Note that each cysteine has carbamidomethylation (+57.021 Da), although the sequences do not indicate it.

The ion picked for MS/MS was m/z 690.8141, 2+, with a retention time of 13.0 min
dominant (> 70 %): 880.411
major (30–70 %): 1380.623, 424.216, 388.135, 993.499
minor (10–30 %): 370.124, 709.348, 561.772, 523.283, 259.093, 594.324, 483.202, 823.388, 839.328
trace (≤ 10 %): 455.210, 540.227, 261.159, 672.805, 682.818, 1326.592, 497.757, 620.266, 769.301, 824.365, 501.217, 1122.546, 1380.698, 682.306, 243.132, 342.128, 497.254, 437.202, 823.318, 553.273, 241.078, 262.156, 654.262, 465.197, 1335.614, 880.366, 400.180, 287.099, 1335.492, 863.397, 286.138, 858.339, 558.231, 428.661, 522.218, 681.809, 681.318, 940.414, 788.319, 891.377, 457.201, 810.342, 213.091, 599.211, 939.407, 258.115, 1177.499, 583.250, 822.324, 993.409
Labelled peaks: 261.16 = y3 | 424.22 = y4 | 523.28 = y5 | 594.32 = y6 | 709.35 = y7 | 823.39 = y8 | 880.41 = y9 | 993.50 = y10 | 497.25 = y10 2+ | 1122.55 = y11 | 561.77 = y11 2+ | 259.09 = b2 | 388.14 = b3 | 501.22 = b4 | 558.23 = b5 | 858.34 = b8 | 1177.50 = b11 | 863.40 = y9-NH3 | 241.08 = b2-H2O | 370.12 = b3-H2O | 483.20 = b4-H2O | 540.23 = b5-H2O | 654.26 = b6-H2O | 769.30 = b7-H2O | 939.41 = b9-H2O | 681.81 = prec-H2O 2+ | 682.31 = prec-NH3 2+ | 1380.62 = prec | 243.13 = int EL | 286.14 = int DAV | 287.10 = int GND | 400.18 = int LGND | 940.41 = b9-H2O isotope
Sequence: EEELGNDAVYGGK - 99%
PTMs: none
Formula: C58H89N15O24
Share of listed intensity explained: 78%
Backbone bonds with an ion: 10 of 12
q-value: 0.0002
Organism: Akkermansia muciniphila

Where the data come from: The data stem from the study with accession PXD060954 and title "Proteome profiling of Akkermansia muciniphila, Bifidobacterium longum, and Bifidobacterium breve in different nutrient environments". The sample is from Akkermansia muciniphila ATCC BAA-835. Cell pellets lysed in 8 M urea, reduced, FASP alkylation and trypsin digestion, C18 ZipTip desalting; nanoElute C18 (25 cm Aurora) separation on a timsTOF Pro in positive DDA-PASEF mode; spectral counting (NSAF) quantification. Conditions of this sample: strain: ATCC BAA-835; treatment: monoculture; medium: BHI base medium; material: cell pellet; time: 24 h. The protease here was trypsin. The spectra were recorded on timsTOF Pro.